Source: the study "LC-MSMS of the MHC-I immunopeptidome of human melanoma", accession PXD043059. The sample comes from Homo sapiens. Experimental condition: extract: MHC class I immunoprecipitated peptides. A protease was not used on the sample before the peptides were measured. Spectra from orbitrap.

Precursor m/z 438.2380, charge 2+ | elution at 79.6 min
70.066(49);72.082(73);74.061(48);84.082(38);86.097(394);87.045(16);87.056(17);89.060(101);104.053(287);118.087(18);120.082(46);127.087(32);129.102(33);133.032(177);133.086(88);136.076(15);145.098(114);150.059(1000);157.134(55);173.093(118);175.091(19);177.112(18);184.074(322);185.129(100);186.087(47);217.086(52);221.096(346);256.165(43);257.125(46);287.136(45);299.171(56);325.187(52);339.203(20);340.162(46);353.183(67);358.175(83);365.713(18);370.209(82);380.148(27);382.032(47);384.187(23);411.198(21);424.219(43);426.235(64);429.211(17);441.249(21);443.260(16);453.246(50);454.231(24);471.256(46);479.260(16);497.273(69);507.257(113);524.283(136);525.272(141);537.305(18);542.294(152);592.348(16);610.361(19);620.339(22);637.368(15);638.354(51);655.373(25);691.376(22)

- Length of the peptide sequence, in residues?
  It has 9 residues.

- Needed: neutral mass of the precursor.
  Take the m/z, subtract 1.00728, multiply what remains by 2, and you get 874.461 Da.

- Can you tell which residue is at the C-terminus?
  Methionine [M].

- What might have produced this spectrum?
  TANALALAM
Confidence: confident
Lower-ranked matches: none in contention

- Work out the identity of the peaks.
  {"74.061": "a1+", "86.097": "immonium L/I", "87.056": "immonium N", "104.053": "immonium M", "145.098": "a2+", "150.059": "y1+", "157.134": "int(AL-CO)", "173.093": "b2+", "185.129": "int(AL)", "186.087": "int(AN)", "221.096": "y2+", "256.165": "int(ALA)", "257.125": "int(ANA)", "287.136": "b3+", "299.171": "int(NAL)", "340.162": "b4-H2O+", "358.175": "b4+", "370.209": "int(ANAL)", "443.260": "a5+", "453.246": "b5-H2O+", "454.231": "b5-NH3+", "471.256": "b5+", "524.283": "b6-H2O+", "525.272": "b6-NH3+", "542.294": "b6+", "637.368": "b7-H2O+", "638.354": "b7-NH3+", "655.373": "b7+"}